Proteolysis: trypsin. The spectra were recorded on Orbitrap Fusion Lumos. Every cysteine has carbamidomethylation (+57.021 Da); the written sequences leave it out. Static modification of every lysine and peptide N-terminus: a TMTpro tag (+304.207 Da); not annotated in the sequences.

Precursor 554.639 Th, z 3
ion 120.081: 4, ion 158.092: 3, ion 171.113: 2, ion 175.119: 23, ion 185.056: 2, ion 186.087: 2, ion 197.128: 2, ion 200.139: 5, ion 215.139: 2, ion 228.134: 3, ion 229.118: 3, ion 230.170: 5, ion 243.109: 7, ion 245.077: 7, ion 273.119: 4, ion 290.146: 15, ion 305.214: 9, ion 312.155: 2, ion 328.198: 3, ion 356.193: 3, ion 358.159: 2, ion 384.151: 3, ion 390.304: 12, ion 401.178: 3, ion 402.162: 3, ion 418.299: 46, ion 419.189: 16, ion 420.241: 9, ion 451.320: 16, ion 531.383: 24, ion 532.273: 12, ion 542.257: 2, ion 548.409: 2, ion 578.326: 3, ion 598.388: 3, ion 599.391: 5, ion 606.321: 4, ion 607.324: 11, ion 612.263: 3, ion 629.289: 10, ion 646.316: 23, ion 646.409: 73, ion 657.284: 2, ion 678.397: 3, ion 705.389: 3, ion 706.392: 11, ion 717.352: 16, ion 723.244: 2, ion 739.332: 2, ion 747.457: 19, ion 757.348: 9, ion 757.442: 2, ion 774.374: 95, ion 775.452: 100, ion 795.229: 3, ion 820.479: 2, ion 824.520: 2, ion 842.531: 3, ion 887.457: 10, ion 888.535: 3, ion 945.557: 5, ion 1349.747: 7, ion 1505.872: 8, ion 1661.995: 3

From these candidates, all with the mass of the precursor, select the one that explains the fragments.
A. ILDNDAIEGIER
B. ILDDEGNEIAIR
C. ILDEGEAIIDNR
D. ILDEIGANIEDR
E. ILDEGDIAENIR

D fits best.

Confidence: 99%
Ion assignments:
y1-NH3 158.092
internal IG 171.113
y1 175.119
internal AN 186.087
internal NI-CO 200.139
internal NI 228.134
internal LD 229.118
internal GAN 243.109
internal DE 245.077
y2-NH3 273.119
y2 290.146
tag ion 305.214
internal IGAN 356.193
internal LDE 358.159
a1 390.304
y3-H2O 401.178
y3-NH3 402.162
b1 418.299
y3 419.189
b2 531.383
y4 532.273
y5-NH3 629.289
y5 646.316
b3 646.409
y6 717.352
a4 747.457
y7-NH3 757.348
b4-H2O 757.442
y7 774.374
b4 775.452
y8 887.457
b5 888.535
b6 945.557